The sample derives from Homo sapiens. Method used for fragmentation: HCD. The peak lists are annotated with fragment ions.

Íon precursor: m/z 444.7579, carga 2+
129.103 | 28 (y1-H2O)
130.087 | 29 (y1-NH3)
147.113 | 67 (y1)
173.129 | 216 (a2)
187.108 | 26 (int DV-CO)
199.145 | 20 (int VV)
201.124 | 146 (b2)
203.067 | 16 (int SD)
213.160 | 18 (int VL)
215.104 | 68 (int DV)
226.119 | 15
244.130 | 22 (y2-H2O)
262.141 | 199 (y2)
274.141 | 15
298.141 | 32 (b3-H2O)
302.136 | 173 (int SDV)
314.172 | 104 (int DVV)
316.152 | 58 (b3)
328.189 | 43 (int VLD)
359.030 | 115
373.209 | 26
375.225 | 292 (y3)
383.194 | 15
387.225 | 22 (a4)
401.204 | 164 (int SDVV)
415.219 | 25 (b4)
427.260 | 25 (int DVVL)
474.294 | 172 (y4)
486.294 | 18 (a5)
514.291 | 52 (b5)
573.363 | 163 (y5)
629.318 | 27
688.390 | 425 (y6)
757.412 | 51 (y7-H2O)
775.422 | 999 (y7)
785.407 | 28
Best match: ISDVVLDK - 0.99
Share of listed intensity explained: 94%
Bond coverage: 7 of 7
Observed mass: 887.501 Da
Order taken from the database: none